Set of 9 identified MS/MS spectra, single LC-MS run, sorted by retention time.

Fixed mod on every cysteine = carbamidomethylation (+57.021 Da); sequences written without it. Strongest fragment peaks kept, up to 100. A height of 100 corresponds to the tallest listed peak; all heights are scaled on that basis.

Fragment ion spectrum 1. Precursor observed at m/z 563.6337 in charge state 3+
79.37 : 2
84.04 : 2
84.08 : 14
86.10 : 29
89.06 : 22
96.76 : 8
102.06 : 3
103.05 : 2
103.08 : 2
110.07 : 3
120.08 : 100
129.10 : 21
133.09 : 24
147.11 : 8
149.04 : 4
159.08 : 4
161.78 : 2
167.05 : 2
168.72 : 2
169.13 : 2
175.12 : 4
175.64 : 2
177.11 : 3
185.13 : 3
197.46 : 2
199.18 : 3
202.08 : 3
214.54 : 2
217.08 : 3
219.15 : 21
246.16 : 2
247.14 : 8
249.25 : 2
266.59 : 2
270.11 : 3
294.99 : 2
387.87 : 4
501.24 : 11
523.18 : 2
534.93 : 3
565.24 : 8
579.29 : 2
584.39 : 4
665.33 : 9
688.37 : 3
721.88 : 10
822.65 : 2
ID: VFIATDEPKVVDEAR
Confidence: fairly confident, 90%
PTMs: none
Formula: C75H121N19O25
Calculated monoisotopic mass: 1687.8781 Da
Bond coverage: 6 of 14
Residues the ladder does not order: V1-F2, A4-T5, D6-K9, V10-E13
What each peak is:
120.08  F immonium
86.10  L/I immonium
219.15  a2
84.08  K-NH3 immonium
721.88  y13++
665.33  y12++
247.14  b2
175.12  y1
102.06  E immonium
217.08  internal-TD
688.37  y6
185.13  internal-IA
84.04  E-H2O immonium
246.16  y2
579.29  y10++

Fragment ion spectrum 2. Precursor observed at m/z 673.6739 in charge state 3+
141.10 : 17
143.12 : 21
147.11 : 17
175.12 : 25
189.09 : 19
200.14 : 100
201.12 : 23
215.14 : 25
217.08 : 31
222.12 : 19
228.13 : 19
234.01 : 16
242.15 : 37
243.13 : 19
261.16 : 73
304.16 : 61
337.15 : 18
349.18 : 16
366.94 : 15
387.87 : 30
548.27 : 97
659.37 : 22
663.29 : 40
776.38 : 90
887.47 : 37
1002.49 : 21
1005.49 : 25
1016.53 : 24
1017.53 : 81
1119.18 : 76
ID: QKELDQLM[Oxidation]LQLDGTENK
Confidence: fairly confident, 90%
PTMs: oxidation on M8
Formula: C84H143N23O32S
Calculated monoisotopic mass: 2017.9990 Da
Bond coverage: 6 of 16
Residues the ladder does not order: Q1-M8, L9-Q10, G13-E15
What each peak is:
548.27  y5
776.38  y7
1017.53  y9
261.16  y2
663.29  y6
1002.49  b8
147.11  y1

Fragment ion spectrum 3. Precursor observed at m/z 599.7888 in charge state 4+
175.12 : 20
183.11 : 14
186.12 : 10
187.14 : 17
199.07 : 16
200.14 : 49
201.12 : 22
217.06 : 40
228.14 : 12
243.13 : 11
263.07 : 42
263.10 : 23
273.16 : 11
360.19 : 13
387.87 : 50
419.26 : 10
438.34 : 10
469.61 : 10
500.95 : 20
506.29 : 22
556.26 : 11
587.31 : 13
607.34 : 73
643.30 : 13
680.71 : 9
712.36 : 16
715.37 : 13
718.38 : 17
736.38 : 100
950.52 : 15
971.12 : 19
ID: M[Oxidation]DPNCVEVKDLETIETSSGKK
Confidence: fairly confident, 90%
PTMs: oxidation on M1
Formula: C98H166N26O39S2
Calculated monoisotopic mass: 2395.1247 Da
Bond coverage: 7 of 20
Residues the ladder does not order: M1-D2, P3-V8, K9-E12, T13-I14, S18-K21
What each peak is:
736.38  y7
607.34  y6
263.07  b2
506.29  y5
718.38  y13++
199.07  b2-CH4SO
950.52  y9
360.19  y7-NH3++
273.16  internal-SGK
243.13  internal-LE
419.26  y4
186.12  internal-GK

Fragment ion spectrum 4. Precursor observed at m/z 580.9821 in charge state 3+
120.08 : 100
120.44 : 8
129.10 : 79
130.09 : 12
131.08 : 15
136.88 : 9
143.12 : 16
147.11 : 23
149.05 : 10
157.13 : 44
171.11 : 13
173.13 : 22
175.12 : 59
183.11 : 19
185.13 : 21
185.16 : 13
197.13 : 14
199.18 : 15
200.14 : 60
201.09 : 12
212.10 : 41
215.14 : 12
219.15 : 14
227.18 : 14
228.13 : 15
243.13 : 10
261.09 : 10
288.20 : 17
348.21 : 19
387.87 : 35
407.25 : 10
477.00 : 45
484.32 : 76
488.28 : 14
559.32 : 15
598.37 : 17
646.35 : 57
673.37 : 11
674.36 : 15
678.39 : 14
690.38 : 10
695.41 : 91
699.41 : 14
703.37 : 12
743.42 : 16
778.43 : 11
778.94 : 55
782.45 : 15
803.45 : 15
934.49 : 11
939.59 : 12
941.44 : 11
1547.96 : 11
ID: NLKETIMESPNPVLR
Confidence: confident, 99%
PTMs: none
Formula: C75H129N21O24S
Calculated monoisotopic mass: 1739.9240 Da
Bond coverage: 8 of 14
Residues the ladder does not order: N1-L2, K3-I6, M7-E8, P12-V13
What each peak is:
484.32  y4
200.14  a2
175.12  y1
348.21  y6++
288.20  y2
598.37  y5
228.13  b2
782.45  y7
678.39  y6-NH3
699.41  b6

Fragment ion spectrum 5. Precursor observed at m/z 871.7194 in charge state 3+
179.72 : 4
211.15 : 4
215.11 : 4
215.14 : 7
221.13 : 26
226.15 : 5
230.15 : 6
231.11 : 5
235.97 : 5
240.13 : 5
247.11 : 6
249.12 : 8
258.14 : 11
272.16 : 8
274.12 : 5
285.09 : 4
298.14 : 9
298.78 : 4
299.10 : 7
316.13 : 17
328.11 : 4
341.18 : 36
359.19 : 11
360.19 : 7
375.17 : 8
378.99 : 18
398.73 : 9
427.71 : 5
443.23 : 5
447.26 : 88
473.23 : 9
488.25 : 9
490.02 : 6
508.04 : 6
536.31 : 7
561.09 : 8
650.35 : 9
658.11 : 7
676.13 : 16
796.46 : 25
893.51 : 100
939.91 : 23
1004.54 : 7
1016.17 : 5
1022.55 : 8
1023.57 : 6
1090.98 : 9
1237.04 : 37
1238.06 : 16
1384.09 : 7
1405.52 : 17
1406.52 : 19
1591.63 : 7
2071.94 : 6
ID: KPDDWDAEM[Oxidation]DGEWEPPLIDNPK
Confidence: fairly confident, 90%
PTMs: oxidation on M9
Formula: C115H165N27O41S
Calculated monoisotopic mass: 2612.1377 Da
Bond coverage: 7 of 21
Residues the ladder does not order: K1-P2, D4-E12, P16-I18, D19-K22
What each peak is:
893.51  y8
447.26  y8++
341.18  b3
796.46  y7
1406.52  b12 M+1
316.13  internal-EW
1405.52  b12
650.35  internal-PPLIDN
473.23  y4
398.73  y7++
1022.55  y9
1004.54  y9-H2O
226.15  b2
328.11  internal-PDD

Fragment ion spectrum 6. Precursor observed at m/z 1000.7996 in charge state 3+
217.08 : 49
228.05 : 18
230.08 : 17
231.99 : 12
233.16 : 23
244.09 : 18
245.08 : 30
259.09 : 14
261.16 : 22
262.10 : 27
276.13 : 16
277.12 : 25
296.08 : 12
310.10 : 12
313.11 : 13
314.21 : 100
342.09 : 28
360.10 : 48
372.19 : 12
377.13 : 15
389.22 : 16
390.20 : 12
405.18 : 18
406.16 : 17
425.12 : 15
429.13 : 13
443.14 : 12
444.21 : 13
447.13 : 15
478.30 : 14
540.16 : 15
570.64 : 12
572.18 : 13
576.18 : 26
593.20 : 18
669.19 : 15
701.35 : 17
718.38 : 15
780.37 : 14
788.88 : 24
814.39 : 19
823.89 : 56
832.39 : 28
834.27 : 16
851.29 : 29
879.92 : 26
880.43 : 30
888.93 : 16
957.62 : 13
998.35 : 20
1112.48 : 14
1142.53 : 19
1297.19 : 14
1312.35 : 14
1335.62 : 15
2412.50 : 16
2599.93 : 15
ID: TVLFQEGDSVEKDQSLIIFEESEDNE
Confidence: fairly confident, 90%
PTMs: none
Formula: C129H198N30O52
Calculated monoisotopic mass: 2999.3771 Da
Bond coverage: 10 of 25
Residues the ladder does not order: T1-L3, F4-E6, G7-Q14, S22-E23, N25-E26
What each peak is:
314.21  b3
823.89  b15-NH3++
217.08  internal-ES
360.10  y3-NH3
880.43  b16-NH3++
245.08  y2-NH3
851.29  y7
832.39  b15++
262.10  y2
879.92  b16-H2O++
576.18  y5-NH3
277.12  internal-FE
788.88  b14++
233.16  internal-LF-CO
261.16  internal-LF
998.35  y8
244.09  y2-H2O
405.18  internal-FQE
593.20  y5
230.08  internal-DN
701.35  b6-NH3
406.16  internal-FEE
276.13  internal-FQ
834.27  y7-NH3
389.22  internal-LFQ
888.93  b16++
377.13  y3
718.38  b6
780.37  b14-NH3++
259.09  internal-EE
444.21  internal-DQSL
372.19  internal-KDQ
390.20  internal-IFE

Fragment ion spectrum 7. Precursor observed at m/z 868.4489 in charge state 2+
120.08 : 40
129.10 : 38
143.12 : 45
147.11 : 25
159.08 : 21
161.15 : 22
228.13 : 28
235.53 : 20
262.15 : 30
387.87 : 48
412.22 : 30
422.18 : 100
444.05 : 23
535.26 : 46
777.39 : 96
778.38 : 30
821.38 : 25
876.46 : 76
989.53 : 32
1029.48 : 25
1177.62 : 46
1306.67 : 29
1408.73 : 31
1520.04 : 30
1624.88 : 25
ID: GLGTTESTLVEIICSR
Confidence: confident, 99%
PTMs: only the fixed ones
Formula: C72H126N20O27S
Calculated monoisotopic mass: 1734.8822 Da
Bond coverage: 8 of 15
Residues the ladder does not order: G1-G3, S7-L9, E11-I12, S15-R16
What each peak is:
422.18  y3
777.39  y6
876.46  y7
535.26  y4
1177.62  y10
143.12  a2
262.15  y2
412.22  b5-H2O
1306.67  y11
228.13  b3
159.08  internal-GT

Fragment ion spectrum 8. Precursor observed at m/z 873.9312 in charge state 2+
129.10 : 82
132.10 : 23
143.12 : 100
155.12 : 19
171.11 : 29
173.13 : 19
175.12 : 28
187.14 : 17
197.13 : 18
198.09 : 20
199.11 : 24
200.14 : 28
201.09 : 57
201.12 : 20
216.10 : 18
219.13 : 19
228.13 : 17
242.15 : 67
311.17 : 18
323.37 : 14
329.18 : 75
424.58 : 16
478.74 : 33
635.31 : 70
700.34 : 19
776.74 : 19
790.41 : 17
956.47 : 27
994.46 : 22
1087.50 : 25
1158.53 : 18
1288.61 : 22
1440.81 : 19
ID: KAEEELANAMAELQSI
Confidence: confident, 99%
PTMs: none
Formula: C73H123N19O28S
Calculated monoisotopic mass: 1745.8506 Da
Bond coverage: 8 of 15
Residues the ladder does not order: K1-A2, E4-L6, A7-A9, E12-Q14
What each peak is:
329.18  b3
478.74  b9++
200.14  b2
956.47  b9
1087.50  b10
132.10  y1
201.12  y2-H2O
700.34  b6
219.13  y2
1158.53  b11
311.17  b3-H2O

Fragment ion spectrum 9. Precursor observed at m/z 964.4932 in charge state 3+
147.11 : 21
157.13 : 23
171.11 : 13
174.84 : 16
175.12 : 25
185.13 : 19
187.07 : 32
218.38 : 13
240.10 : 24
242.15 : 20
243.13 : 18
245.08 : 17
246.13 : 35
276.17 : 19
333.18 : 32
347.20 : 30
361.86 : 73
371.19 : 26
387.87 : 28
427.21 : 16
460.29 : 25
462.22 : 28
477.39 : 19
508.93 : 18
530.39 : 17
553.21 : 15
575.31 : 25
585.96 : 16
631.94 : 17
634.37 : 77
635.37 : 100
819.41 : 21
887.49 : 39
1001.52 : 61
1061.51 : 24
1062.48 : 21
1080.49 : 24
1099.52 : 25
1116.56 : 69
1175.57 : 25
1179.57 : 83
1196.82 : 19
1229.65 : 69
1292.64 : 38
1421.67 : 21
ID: AIASDIDGHEAVIEQILDNGQEILATR
Confidence: confident, 99%
PTMs: none
Formula: C123H203N35O45
Calculated monoisotopic mass: 2890.4672 Da
Bond coverage: 13 of 26
Residues the ladder does not order: A1-I2, A3-A11, Q15-I16, G20-I23
What each peak is:
1179.57  b12
1116.56  y10
1229.65  y11
1001.52  y9
887.49  y8
1292.64  b13
347.20  y3
371.19  internal-IEQ
460.29  y4
175.12  y1
1080.49  b11
157.13  a2
1421.67  b14
1062.48  b11-H2O
242.15  internal-QI
276.17  y2
185.13  b2
243.13  internal-IE
171.11  internal-AV

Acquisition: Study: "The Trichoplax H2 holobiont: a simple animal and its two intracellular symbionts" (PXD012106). Sample from Trichoplax sp. H2. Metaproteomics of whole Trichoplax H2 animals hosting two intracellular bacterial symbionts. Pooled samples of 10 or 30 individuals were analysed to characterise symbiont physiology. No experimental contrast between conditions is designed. Recorded for this sample: material: whole animals. Digestion enzyme: trypsin. The fragmentation method was HCD, and the measurements were made on Q Exactive.